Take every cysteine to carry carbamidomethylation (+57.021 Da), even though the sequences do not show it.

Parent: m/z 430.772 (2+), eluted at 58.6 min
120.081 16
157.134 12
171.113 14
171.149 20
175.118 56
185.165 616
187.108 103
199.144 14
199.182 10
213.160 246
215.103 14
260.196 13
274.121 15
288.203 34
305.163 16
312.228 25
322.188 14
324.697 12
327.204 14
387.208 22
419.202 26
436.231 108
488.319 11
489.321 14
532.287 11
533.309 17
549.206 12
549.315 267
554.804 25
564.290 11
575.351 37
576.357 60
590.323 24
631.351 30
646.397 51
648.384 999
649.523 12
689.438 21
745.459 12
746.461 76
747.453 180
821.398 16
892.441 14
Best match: LVVLNFR
Confidence: very high
Other candidates: none found
Formula: C41H69N11O9; Theoretical neutral mass: 859.5280 Da; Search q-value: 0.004; Taxon: Mus musculus; Observed mass: 859.529 Da; Cleavage: one end was not made by the enzyme; Residues whose order the peaks leave open: none
Fragment annotation:
  648.384 y5
  185.165 a2
  549.315 y4
  213.160 b2
  747.453 y6
  436.231 y3
  175.118 y1
  631.351 y5-NH3
  419.202 y3-NH3
  312.228 b3
  171.149 int(VV-CO)
  305.163 y2-NH3
  120.081 imm F
  322.188 y2
  327.204 int(VLN)
  199.144 int(VV)
  324.697 y5^2
  532.287 y4-NH3

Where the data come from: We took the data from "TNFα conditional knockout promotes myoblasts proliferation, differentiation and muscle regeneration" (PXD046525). This sample is of Mus musculus origin. Recorded for this sample: material: primary myoblasts; genotype: floxed control (Tnf flox); time: 2 days differentiation; extract: cytoplasmic protein fraction. The proteins had been digested by trypsin. Measured on Orbitrap Exploris 480 (HCD).